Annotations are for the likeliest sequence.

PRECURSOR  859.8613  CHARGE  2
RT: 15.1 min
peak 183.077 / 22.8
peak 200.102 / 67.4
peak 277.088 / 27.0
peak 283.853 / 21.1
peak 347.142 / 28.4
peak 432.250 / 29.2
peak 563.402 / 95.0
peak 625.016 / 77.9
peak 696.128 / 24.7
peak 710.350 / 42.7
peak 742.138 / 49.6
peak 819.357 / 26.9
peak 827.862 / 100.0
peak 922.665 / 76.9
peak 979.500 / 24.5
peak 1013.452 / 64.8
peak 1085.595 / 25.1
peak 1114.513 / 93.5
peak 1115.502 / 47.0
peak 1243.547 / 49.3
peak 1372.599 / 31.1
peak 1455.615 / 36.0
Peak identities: 183.08: b2-NH3 | 200.10: b2 | 277.09: int(M[Oxidation]E) | 347.14: b3 | 432.25: y3 | 710.35: y5 | 827.86: precursor-CH4SO(2+) | 1013.45: y8 | 1114.51: y9 | 1243.55: y10 | 1372.60: y11
Hits:
  AQM[Oxidation]EETTSDYDREK 99%
Calculated mass: 1717.7101 Da | Precursor error: -1.2 ppm | Bonds covered: 7 of 13 | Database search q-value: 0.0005 | Source protein: Chaperonin GroEL (groEL, Q5ZXP3) | Residues: 350-363

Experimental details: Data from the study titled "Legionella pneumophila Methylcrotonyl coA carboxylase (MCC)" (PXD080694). Species listed for the study: Legionella pneumophila subsp. pneumophila and Legionella pneumophila subsp. pneumophila str. Philadelphia 1. Endogenous methylcrotonyl-CoA carboxylase from Legionella pneumophila was purified by affinity chromatography and resolved by SDS-PAGE. Excised gel bands were analysed by mass spectrometry to confirm the protein components identified in the cryo-EM structure. Experimental condition: strain: Philadelphia 1 (ATCC 33152); extract: StrepXT affinity purification, SDS-PAGE gel band. Proteins were digested with trypsin. Analysis was carried out on Orbitrap Exploris 240.